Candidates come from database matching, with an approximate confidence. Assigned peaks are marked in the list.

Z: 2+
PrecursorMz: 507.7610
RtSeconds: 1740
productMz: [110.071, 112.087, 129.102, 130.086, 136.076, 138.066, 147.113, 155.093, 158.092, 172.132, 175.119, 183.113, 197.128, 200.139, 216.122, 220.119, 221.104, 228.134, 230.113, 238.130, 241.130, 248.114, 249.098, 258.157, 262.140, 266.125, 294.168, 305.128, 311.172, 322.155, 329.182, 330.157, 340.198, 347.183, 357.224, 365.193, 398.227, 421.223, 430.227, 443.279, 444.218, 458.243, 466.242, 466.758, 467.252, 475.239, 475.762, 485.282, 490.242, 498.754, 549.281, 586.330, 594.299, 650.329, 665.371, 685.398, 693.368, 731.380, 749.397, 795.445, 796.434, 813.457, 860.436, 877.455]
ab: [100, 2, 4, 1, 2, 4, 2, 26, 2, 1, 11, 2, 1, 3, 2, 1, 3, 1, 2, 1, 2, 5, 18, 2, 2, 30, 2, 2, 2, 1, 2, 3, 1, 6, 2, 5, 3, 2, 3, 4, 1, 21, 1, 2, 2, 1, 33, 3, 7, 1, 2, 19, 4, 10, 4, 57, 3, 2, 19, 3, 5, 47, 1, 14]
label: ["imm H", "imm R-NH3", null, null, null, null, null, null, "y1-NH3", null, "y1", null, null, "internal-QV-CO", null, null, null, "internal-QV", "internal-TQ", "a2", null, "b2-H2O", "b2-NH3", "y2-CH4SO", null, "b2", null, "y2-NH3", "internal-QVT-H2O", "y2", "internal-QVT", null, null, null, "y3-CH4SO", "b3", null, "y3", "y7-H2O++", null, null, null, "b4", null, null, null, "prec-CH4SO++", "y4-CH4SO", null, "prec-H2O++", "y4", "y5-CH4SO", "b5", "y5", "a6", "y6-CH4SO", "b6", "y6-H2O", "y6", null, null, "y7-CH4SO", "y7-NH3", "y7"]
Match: HQVTQVM(+15.99)R
How sure: 0.99
Alternatives: none
Modifications: oxidation on M7
Formula: C41H71N15O13S
Error: -0.2 ppm
Matched intensity: 78%
Bond coverage: 7 of 7
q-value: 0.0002
Order taken from the database: none

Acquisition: Proteolysis: trypsin. Spectra were acquired by HCD fragmentation; the instrument was Orbitrap Exploris 480.